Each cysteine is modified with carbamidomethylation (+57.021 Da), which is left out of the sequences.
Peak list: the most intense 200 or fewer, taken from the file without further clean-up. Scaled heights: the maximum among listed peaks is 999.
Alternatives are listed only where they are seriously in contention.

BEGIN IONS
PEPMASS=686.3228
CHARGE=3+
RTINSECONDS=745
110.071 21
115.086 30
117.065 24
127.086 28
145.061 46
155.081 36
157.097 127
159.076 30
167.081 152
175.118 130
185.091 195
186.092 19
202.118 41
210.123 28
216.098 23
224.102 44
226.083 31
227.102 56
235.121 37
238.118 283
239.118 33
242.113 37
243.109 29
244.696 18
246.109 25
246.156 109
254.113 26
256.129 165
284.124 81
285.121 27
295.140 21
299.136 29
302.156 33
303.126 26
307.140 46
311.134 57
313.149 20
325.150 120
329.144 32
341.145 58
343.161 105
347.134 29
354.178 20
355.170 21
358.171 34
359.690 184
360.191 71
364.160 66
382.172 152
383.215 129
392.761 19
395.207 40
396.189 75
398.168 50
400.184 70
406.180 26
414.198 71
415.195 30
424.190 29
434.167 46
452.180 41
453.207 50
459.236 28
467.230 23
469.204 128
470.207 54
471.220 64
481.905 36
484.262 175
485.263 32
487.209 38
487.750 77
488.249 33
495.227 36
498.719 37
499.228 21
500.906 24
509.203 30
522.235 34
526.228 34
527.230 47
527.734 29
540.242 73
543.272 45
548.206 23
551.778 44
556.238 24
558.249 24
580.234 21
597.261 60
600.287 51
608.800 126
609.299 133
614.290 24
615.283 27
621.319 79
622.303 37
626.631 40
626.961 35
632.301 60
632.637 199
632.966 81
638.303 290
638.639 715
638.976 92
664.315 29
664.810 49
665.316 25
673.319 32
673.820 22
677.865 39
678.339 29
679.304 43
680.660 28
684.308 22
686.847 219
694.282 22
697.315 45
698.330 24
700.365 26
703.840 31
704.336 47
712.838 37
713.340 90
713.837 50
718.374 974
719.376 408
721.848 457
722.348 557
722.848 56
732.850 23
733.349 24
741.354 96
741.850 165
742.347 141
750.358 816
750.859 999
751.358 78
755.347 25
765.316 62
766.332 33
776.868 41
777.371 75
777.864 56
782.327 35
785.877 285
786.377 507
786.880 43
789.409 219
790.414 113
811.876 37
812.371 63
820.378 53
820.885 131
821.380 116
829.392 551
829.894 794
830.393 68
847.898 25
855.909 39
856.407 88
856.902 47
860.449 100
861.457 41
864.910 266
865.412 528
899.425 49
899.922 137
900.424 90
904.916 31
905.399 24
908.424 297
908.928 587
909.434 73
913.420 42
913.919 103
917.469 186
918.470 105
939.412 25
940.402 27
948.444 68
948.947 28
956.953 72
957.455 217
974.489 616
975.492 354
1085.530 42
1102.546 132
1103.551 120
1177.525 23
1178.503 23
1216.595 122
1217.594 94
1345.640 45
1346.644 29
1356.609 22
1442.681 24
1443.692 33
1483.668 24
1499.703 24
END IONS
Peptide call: GSPSASAGPENQGGAAPHTHAR [secure]
Modifications: none
Mass error: -0.2 ppm
Bond coverage: 20 of 21
Organism: Toxoplasma gondii
Measured neutral mass: 2055.947 Da
Fragment ions: 175.118 y1; 246.156 y2; 383.215 y3; 484.262 y4; 621.319 y5; 718.374 y6; 359.690 y6 2+; 789.409 y7; 395.207 y7 2+; 860.449 y8; 917.469 y9; 459.236 y9 2+; 974.489 y10; 487.750 y10 2+; 1102.546 y11; 551.778 y11 2+; 1216.595 y12; 608.800 y12 2+; 1345.640 y13; 673.319 y13 2+; 1442.681 y14; 721.848 y14 2+; 1499.703 y15; 750.358 y15 2+; 785.877 y16 2+; 829.392 y17 2+; 864.910 y18 2+; 908.424 y19 2+; 956.953 y20 2+; 638.303 y20 3+; 145.061 b2; 242.113 b3; 329.144 b4; 400.184 b5; 487.209 b6; 558.249 b7; 302.156 y5-H2O 2+; 700.365 y6-H2O; 957.455 y10-NH3; 1085.530 y11-NH3; 600.287 y12-NH3 2+; 664.315 y13-H2O 2+; 664.810 y13-NH3 2+; 712.838 y14-H2O 2+; 713.340 y14-NH3 2+; 741.354 y15-H2O 2+; 741.850 y15-NH3 2+; 776.868 y16-H2O 2+; 820.885 y17-NH3 2+; 855.909 y18-H2O 2+; 899.425 y19-H2O 2+; 899.922 y19-NH3 2+; 948.444 y20-NH3 2+; 224.102 b3-H2O; 311.134 b4-H2O; 382.172 b5-H2O; 469.204 b6-H2O; 540.242 b7-H2O; 597.261 b8-H2O; 117.065 a2; 127.086 int GP-CO; 155.081 int GP; 157.097 int SP-CO; 159.076 int SA; 167.081 int SP-H2O; 185.091 int SP; 216.098 int SAG; 227.102 int PE; 235.121 int PH; 238.118 int PSA-H2O; 243.109 int NQ; 246.109 int SAS; 256.129 int PSA; 284.124 int GPE; 313.149 int SAGP; 341.145 int PEN; 343.161 int SPSA; 398.168 int GPEN; 414.198 int PSASA; 471.220 int PSASAG; 526.228 int PENQG; 110.071 H immonium; 360.191 y6 2+ iso1; 470.207 b6-H2O iso1; 485.263 y4 iso1; 488.249 y10 2+ iso1; 609.299 y12 2+ iso1; 665.316 y13-NH3 2+ iso1; 673.820 y13 2+ iso1; 713.837 y14-NH3 2+ iso1; 719.376 y6 iso1; 722.348 y14 2+ iso1; 722.848 y14 2+ iso2; 742.347 y15-NH3 2+ iso1; 750.859 y15 2+ iso1; 751.358 y15 2+ iso2; 777.371 y16-H2O 2+ iso1; 786.377 y16 2+ iso1; 786.880 y16 2+ iso2; 790.414 y7 iso1; 821.380 y17-NH3 2+ iso1; 829.894 y17 2+ iso1; 830.393 y17 2+ iso2; 861.457 y8 iso1; 865.412 y18 2+ iso1; 900.424 y19-NH3 2+ iso1; 908.928 y19 2+ iso1; 909.434 y19 2+ iso2; 918.470 y9 iso1; 948.947 y20-NH3 2+ iso1; 975.492 y10 iso1; 1103.551 y11 iso1; 1217.594 y12 iso1; 1346.644 y13 iso1; 1443.692 y14 iso1

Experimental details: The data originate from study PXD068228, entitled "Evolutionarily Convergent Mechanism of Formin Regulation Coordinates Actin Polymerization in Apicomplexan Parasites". Sample origin: Toxoplasma gondii ME49. Sample conditions: strain: ME49; extract: in-gel tryptic digest. Digestion protease: trypsin. Instrument of acquisition: Orbitrap Eclipse.